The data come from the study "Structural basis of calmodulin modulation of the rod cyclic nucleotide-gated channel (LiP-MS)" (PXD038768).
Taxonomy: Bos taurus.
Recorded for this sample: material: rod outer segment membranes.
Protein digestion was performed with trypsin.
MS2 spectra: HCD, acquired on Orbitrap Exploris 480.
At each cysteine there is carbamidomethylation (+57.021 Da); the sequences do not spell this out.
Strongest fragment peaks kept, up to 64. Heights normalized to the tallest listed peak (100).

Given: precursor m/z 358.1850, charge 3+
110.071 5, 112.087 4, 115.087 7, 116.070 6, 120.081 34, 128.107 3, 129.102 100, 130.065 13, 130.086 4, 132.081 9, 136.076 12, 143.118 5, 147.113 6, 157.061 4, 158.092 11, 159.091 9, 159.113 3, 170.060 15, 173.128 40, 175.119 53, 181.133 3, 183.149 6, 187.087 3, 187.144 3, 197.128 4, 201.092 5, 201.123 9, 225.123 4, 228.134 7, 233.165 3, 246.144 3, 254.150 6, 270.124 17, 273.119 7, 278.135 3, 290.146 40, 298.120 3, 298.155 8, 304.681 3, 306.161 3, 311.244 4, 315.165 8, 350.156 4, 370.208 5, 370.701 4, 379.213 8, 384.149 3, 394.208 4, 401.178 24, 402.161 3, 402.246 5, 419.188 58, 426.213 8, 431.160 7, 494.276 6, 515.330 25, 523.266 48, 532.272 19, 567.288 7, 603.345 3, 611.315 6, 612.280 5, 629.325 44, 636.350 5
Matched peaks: 175.119: y1 +R | 290.146: y2 +D | 419.188: y3 +E | 532.272: y4 +L | 629.325: y5 +P | 315.165: y5²⁺ | 379.213: y6²⁺ +K | 158.092: y1-NH3 | 273.119: y2-NH3 | 401.178: y3-H2O | 402.161: y3-NH3 | 201.092: y3-H2O²⁺ | 611.315: y5-H2O | 306.161: y5-H2O²⁺ | 370.208: y6-H2O²⁺ | 370.701: y6-NH3²⁺ | 298.120: b2-H2O | 426.213: b3-H2O | 523.266: b4-H2O | 636.350: b5-H2O | 112.087: imm(R-NH3) | 159.091: imm(W)
Putative peptide: EWKPLEDR
Probability correct: 99%
Modified residues: none
Formula: C48H73N13O15
Monoisotopic mass: 1071.5349 Da
Error: -1.6 ppm
Bond coverage: 6 of 7
Taxon: Bos taurus
Neutral mass: 1071.533 Da
Residues whose order the peaks leave open: E1-W2